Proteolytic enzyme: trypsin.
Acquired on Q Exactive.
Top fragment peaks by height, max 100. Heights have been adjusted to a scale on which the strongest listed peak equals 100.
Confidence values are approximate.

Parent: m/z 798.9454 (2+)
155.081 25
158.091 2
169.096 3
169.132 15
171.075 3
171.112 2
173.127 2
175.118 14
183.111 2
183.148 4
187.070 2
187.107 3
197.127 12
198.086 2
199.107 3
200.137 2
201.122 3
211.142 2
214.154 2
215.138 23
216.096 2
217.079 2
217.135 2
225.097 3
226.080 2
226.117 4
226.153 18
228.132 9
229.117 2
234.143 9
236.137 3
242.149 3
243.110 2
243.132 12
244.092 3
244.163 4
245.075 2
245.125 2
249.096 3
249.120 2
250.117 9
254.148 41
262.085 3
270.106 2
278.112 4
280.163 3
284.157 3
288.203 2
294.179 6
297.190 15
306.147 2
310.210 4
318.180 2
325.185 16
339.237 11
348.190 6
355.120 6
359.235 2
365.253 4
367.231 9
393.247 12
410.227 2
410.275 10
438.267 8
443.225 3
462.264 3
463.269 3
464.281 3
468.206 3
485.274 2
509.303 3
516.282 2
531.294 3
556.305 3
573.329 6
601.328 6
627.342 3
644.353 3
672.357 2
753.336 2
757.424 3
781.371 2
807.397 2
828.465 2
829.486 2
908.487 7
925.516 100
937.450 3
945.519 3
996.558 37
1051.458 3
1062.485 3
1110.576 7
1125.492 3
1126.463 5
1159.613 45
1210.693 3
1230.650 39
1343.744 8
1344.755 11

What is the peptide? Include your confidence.
GPVLAYAPAIQNNLR, 99%

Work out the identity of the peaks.
155.08 b2, 158.09 y1-17, 169.10 int. AP, 169.13 int. PV-28, 175.12 y1, 197.13 int. PV, 200.14 int. NL-28, 214.15 int. IQ-28, 226.15 a3, 228.13 int. NL, 236.14 b3-18, 242.15 int. IQ, 254.15 b3, 288.20 y2, 310.21 int. PVL, 339.24 a4, 348.19 int. LAY, 367.23 b4, 410.28 a5, 438.27 b5, 463.27 y8^2, 516.28 y4, 601.33 b6, 644.35 y5, 672.36 b7, 757.42 y6, 828.47 y7, 908.49 y8-17, 925.52 y8, 996.56 y9, 1159.61 y10, 1230.65 y11, 1343.74 y12, 1344.76 y12 isotope

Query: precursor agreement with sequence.
theoretical_mz=798.9465; error=-1.3 ppm.